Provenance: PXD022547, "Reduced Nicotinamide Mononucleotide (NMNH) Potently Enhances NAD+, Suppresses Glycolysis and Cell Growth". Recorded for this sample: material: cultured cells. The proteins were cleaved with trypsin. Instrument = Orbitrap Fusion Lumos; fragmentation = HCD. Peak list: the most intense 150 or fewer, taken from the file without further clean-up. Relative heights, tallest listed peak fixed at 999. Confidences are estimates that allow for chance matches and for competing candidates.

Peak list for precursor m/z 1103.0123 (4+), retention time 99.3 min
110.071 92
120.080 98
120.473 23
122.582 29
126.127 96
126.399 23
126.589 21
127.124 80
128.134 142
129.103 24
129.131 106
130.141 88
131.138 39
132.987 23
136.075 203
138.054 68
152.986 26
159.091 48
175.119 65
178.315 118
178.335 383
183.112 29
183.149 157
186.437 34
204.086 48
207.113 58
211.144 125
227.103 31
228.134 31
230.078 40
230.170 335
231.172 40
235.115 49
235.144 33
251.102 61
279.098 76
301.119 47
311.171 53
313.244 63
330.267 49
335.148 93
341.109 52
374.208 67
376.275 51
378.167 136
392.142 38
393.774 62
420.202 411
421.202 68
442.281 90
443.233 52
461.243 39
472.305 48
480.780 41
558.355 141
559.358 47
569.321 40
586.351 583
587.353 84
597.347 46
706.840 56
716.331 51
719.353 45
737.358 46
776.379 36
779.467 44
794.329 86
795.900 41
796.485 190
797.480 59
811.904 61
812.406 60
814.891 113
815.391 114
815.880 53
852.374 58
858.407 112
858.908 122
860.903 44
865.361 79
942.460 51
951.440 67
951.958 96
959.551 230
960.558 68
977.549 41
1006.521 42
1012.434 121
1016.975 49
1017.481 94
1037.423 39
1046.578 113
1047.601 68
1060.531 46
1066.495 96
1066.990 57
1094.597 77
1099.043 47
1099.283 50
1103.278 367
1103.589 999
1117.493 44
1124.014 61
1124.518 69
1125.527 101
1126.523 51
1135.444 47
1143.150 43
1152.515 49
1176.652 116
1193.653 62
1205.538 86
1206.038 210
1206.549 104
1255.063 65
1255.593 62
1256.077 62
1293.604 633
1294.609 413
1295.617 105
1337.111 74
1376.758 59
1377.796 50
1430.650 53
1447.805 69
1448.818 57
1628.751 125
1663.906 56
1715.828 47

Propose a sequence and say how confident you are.
NNK[TMT6plex]PLYSFEDNADYVYDVMWSPTHPALFAC[Carbamidomethyl]VDGMGR
Confidence in the match: confident

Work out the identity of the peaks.
m/z 110.071: imm H
m/z 120.080: imm F
m/z 126.127: reporter ion
m/z 127.124: reporter ion
m/z 128.134: reporter ion
m/z 129.131: reporter ion
m/z 130.141: reporter ion
m/z 131.138: reporter ion
m/z 136.075: imm Y
m/z 159.091: imm W
m/z 175.119: y1
m/z 183.149: int(PL-CO)
m/z 211.144: int(PL)
m/z 230.078: int(DN)
m/z 230.170: intact tag
m/z 231.172: intact tag isotope
m/z 251.102: int(YS)
m/z 279.098: int(DY)
m/z 374.208: int(PLY)
m/z 378.167: int(DYV)
m/z 392.142: int(FED)
m/z 420.202: y4
m/z 421.202: y4 isotope
m/z 472.305: int(NK[TMT6plex])
m/z 558.355: a3
m/z 559.358: a3 isotope
m/z 569.321: b3-NH3
m/z 586.351: b3
m/z 587.353: b3 isotope
m/z 706.840: y13-H2O++
m/z 719.353: b10++
m/z 776.379: b11++
m/z 779.467: b5-NH3
m/z 794.329: y7
m/z 796.485: b5
m/z 811.904: b12++
m/z 812.406: b12++ isotope
m/z 814.891: y15++
m/z 815.391: y15++ isotope
m/z 858.407: y16++
m/z 858.908: y16++ isotope
m/z 860.903: b13-NH3++
m/z 865.361: y8
m/z 951.440: y17++
m/z 959.551: b6
m/z 960.558: b6 isotope
m/z 1012.434: y9
m/z 1016.975: y18++
m/z 1017.481: y18++ isotope
m/z 1046.578: b7
m/z 1066.495: y19++
m/z 1066.990: y19++ isotope
m/z 1124.014: y20++
m/z 1124.518: y20++ isotope
m/z 1125.527: y10
m/z 1126.523: y10 isotope
m/z 1193.653: b8
m/z 1205.538: y21++
m/z 1206.038: y21++ isotope
m/z 1206.549: y21++ 2nd isotope
m/z 1255.063: y22++
m/z 1293.604: y12
m/z 1294.609: y12 isotope
m/z 1295.617: y12 2nd isotope
m/z 1430.650: y13
m/z 1628.751: y15
m/z 1715.828: y16

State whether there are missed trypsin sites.
None present.

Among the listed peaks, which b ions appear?
b3, b5, b6, b7, b8, b10, b11 and b12.